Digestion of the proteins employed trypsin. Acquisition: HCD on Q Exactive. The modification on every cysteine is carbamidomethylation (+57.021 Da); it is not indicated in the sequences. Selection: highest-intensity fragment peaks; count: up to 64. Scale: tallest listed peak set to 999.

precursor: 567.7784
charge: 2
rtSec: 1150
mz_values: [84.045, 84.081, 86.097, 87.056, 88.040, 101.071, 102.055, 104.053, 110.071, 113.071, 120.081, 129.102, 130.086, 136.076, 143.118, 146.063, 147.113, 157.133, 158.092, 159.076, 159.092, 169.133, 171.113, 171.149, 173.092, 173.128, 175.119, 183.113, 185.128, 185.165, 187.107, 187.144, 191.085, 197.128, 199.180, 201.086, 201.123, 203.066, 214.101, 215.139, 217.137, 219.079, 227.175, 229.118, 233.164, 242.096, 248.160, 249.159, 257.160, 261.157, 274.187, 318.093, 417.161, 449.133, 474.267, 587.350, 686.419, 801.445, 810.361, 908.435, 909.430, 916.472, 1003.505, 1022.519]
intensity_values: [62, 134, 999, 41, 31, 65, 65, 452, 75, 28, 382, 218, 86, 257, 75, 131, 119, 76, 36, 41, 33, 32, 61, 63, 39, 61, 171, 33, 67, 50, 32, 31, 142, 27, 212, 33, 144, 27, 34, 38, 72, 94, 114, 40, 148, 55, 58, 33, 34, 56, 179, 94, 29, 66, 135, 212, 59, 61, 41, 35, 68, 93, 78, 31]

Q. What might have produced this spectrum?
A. MSDDVIAEVR (99%)

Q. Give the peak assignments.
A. 86.097 L/I immonium | 104.053 M immonium | 587.350 y5 | 274.187 y2 | 175.119 y1 | 201.123 internal-EV-28 | 191.085 a2 | 474.267 y4 | 318.093 internal-SDD | 219.079 b2 | 916.472 y8 | 1003.505 y9 | 157.133 internal-IA-28 | 185.128 internal-IA | 449.133 b4 | 102.055 E immonium | 84.045 E-18 immonium | 801.445 y7 | 686.419 y6 | 229.118 internal-EV | 173.092 internal-AE-28 | 158.092 y1-17 | 257.160 y2-17 | 201.086 internal-AE | 88.040 D immonium | 417.161 internal-SDDV | 203.066 internal-SD

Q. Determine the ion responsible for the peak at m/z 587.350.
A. The ion y5 gives the peak at m/z 587.350; it corresponds to the last 5 residues (IAEVR), charge 1+.